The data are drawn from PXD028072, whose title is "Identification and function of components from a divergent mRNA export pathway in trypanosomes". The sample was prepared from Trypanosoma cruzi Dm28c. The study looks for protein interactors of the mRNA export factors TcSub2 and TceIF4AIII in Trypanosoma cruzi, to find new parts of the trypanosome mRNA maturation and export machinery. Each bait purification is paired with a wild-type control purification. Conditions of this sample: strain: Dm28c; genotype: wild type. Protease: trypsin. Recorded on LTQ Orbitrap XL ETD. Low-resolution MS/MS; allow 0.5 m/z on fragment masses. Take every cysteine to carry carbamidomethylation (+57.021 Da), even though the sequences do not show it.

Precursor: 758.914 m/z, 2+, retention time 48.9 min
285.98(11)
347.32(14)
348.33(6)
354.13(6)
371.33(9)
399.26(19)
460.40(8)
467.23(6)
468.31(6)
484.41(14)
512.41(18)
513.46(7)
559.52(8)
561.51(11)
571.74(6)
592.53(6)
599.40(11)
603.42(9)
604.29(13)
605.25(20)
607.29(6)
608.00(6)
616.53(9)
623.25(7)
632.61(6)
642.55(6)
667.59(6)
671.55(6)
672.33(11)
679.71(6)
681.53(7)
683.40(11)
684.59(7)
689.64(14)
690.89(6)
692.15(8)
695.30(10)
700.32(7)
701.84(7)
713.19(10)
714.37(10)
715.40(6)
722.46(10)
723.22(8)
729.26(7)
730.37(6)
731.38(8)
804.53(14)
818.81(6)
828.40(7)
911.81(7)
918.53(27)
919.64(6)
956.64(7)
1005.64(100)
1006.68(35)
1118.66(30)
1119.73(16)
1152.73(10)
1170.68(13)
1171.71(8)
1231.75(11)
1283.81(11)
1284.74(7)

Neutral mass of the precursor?
Evaluating 2 × (m/z − 1.00728) gives 1515.813 Da.

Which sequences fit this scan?
GEVLISNDGATILSK 99%

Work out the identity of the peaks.
y3 (347.32) | a4 (371.33) | b4 (399.26) | y4 (460.40) | a5 (484.41) | b5 (512.41) | b5 iso1 (513.46) | y5 (561.51) | b6 (599.40) | y12++ (616.53) | y6 (632.61) | y7-H2O (671.55) | y7 (689.64) | y8 (804.53) | b8 (828.40) | y9 (918.53) | y9 iso1 (919.64) | b10 (956.64) | y10 (1005.64) | y10 iso1 (1006.68) | y11 (1118.66) | y11 iso1 (1119.73) | b12-H2O (1152.73) | b12 (1170.68) | b12 iso1 (1171.71) | y12 (1231.75) | b13 (1283.81) | b13 iso1 (1284.74)

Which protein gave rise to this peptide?
T-complex protein 1 subunit delta (TCDM_09015, V5AR01), residues 53 to 67.

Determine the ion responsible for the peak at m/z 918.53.
The signal at m/z 918.53 is annotated y9: the last 9 residues (NDGATILSK), charge 1+.